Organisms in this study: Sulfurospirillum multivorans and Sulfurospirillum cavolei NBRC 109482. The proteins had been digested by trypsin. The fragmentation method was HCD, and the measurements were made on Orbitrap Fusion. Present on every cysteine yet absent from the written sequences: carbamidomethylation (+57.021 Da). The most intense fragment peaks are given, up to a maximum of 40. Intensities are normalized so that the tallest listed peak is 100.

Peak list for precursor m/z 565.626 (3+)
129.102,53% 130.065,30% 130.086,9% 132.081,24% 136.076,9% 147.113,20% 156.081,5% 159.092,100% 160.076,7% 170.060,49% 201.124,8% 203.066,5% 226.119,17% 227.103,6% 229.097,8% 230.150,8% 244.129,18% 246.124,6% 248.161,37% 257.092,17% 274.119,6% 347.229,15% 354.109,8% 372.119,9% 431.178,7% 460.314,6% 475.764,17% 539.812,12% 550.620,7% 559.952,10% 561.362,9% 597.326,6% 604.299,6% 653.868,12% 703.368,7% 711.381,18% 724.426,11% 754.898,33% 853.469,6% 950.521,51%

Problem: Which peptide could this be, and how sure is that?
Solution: WSDLDKPEYTIVTK
Match confidence: very high, 99%

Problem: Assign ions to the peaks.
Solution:
129.102 → y(1)-H2O
130.086 → y(1)-NH3
136.076 → imm(Y)
147.113 → y(1)
159.092 → imm(W)
201.124 → int. VT
203.066 → int. SD
227.103 → int. PE
230.150 → y(2)-H2O
244.129 → int. DK
246.124 → a(2)
248.161 → y(2)
274.119 → b(2)
347.229 → y(3)
431.178 → int. SDLD
460.314 → y(4)
475.764 → y(8)(2+)
539.812 → y(9)(2+)
559.952 → p-NH3(3+)
561.362 → y(5)
597.326 → y(10)(2+)
604.299 → int. PEYTI
653.868 → y(11)(2+)
703.368 → int. PEYTIV
711.381 → y(12)(2+)
724.426 → y(6)
754.898 → y(13)(2+)
853.469 → y(7)
950.521 → y(8)

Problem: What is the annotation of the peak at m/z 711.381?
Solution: The ion y(12)(2+) accounts for m/z 711.381: the last 12 residues (DLDKPEYTIVTK), charge 2+.

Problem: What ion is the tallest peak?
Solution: The ion at m/z 159.092 is imm(W), corresponding to the immonium ion of tryptophan.